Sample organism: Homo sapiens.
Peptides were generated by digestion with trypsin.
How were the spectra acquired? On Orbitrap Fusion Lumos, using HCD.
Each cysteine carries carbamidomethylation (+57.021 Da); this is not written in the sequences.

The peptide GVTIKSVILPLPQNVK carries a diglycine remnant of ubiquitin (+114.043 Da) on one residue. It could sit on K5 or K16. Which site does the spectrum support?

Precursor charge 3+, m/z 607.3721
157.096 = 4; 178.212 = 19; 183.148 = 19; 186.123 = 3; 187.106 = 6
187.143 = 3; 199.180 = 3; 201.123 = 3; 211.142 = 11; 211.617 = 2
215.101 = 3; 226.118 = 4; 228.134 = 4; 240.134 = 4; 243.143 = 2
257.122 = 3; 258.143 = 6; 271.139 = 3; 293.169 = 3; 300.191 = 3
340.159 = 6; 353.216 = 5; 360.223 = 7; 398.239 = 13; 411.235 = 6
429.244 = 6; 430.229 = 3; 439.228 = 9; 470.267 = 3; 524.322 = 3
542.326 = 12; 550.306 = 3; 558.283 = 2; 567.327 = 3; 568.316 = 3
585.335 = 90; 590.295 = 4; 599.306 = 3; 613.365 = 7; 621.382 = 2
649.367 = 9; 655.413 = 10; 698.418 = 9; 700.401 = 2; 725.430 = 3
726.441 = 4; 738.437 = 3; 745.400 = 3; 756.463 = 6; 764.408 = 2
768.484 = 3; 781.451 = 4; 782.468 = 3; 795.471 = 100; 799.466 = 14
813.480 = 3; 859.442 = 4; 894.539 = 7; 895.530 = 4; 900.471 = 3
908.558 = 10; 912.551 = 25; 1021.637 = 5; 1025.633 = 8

K5 is the modified position, so the peptide reads GVTIK(gg)SVILPLPQNVK. The signal assigned to y5 at 585.335, y7 at 795.471 and b8 at 912.551 is compatible with K5 and not with K16.

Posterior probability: 0.99
Annotation:
795.471 → y7
585.335 → y5
912.551 → b8
183.148 → internal-LP-CO
799.466 → b7
398.239 → y7(2+)
542.326 → internal-IK(gg)SV
211.142 → internal-LP
908.558 → y8
698.418 → y6
439.228 → internal-PQNV
649.367 → internal-PLPQNV
1025.633 → b9
894.539 → b8-H2O
613.365 → b5
360.223 → y3
340.159 → internal-PQN
429.244 → internal-K(gg)SV
411.235 → internal-K(gg)SV-H2O
258.143 → b3
187.106 → internal-SV
1021.637 → y9
353.216 → b4-H2O
781.451 → b7-H2O
895.530 → b8-NH3
240.134 → b3-H2O
157.096 → b2
226.118 → internal-PQ
293.169 → y5(2+)
201.123 → internal-VT
300.191 → internal-SVI
700.401 → b6